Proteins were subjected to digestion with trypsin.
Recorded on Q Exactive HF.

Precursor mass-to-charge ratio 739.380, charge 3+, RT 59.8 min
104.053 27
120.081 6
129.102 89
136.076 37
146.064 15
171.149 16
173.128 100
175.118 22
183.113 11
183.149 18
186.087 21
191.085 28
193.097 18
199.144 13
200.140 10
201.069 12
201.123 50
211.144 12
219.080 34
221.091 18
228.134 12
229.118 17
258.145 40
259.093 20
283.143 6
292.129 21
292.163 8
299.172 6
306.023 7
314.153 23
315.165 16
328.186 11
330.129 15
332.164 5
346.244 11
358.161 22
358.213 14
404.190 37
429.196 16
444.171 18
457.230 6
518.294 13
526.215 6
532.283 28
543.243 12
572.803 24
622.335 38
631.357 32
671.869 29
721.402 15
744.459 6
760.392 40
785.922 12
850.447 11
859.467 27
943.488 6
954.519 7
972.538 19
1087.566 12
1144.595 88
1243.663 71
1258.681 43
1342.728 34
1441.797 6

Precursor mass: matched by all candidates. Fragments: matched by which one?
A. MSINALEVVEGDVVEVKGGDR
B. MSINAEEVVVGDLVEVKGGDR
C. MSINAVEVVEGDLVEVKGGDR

B
Ion types: b and y; matched: 9 for A, 20 for B and 14 for C.

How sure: high, 99%
Matched peaks: {"175.118": "y1", "404.190": "y4", "532.283": "y5", "631.357": "y6", "760.392": "y7", "859.467": "y8", "972.538": "y9", "1087.566": "y10", "1144.595": "y11", "572.803": "y11++", "1243.663": "y12", "622.335": "y12++", "1342.728": "y13", "671.869": "y13++", "1441.797": "y14", "721.402": "y14++", "785.922": "y15++", "850.447": "y16++", "219.080": "b2", "332.164": "b3", "201.069": "b2-H2O", "314.153": "b3-H2O", "191.085": "a2", "171.149": "internal VV-CO", "173.128": "internal SI-CO", "183.113": "internal SI-H2O", "186.087": "internal NA", "199.144": "internal VV", "200.140": "internal IN-CO", "201.123": "internal SI", "228.134": "internal IN", "229.118": "internal EV", "259.093": "internal EE", "299.172": "internal INA", "315.165": "internal SIN", "328.186": "internal EVV", "330.129": "internal AEE", "358.161": "internal EEV", "429.196": "internal AEEV", "444.171": "internal NAEE", "457.230": "internal EEVV", "104.053": "immonium M"}